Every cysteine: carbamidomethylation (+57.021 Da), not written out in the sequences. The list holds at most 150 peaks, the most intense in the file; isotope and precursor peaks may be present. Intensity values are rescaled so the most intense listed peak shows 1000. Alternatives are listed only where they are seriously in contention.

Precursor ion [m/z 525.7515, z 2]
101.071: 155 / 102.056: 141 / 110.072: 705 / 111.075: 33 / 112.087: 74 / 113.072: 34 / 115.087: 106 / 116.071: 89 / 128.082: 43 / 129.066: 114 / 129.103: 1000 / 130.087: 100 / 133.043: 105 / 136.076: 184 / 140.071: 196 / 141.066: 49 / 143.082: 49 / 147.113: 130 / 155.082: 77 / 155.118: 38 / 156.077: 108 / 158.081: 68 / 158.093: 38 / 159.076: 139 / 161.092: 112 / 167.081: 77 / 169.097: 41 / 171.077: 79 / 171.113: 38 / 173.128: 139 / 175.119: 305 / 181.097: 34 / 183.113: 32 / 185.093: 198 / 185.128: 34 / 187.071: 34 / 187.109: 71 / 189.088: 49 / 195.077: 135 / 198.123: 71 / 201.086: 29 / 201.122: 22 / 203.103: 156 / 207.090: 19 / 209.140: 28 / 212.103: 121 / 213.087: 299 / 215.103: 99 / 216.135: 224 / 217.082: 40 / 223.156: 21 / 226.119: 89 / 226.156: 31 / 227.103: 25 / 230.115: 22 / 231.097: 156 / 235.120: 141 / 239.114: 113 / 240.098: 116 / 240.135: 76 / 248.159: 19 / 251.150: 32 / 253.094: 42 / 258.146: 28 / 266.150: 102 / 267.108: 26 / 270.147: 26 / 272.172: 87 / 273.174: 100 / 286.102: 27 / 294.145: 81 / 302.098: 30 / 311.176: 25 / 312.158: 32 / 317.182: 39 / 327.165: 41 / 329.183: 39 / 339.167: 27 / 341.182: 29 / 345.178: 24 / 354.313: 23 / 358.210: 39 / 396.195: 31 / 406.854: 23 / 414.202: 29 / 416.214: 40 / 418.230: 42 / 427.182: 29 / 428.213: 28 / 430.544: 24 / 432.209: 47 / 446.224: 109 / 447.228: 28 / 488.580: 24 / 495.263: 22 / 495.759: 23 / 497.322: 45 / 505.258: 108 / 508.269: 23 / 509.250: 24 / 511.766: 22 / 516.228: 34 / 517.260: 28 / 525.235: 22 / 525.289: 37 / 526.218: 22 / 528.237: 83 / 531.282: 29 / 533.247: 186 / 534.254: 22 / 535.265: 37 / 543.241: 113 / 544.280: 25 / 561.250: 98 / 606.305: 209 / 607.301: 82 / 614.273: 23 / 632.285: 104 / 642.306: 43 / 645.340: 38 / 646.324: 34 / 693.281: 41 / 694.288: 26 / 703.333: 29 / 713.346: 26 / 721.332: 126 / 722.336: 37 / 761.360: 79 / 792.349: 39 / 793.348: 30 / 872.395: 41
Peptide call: ETVDTSKEAA
How sure: confident
Formula: C42H71N11O20
Mass error: +0.7 ppm
Intensity explained: 17%
Bond coverage: 7 of 9
Measured neutral mass: 1049.488 Da
Residues the ladder does not order: E1-T2
Fragment ions:
* 161.092 = y2
* 418.230 = y4
* 505.258 = y5
* 606.305 = y6
* 721.332 = y7
* 231.097 = b2
* 761.360 = b7
* 143.082 = y2-H2O
* 703.333 = y7-H2O
* 213.087 = b2-H2O
* 312.158 = b3-H2O
* 427.182 = b4-H2O
* 528.237 = b5-H2O
* 872.395 = b8-H2O
* 102.056 = a1
* 203.103 = a2
* 722.336 = y7 isotope

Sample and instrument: Species of origin: Neurospora crassa. Recorded for this sample: strain: FGSC 2489; genotype: wild type; medium: Vogel's salts, pre-grown on 2% sucrose; treatment: D-galacturonic acid + L-rhamnose; dose: 1 mM each; time: 2 minute. For digestion, trypsin was used. The measurements were made on Q Exactive.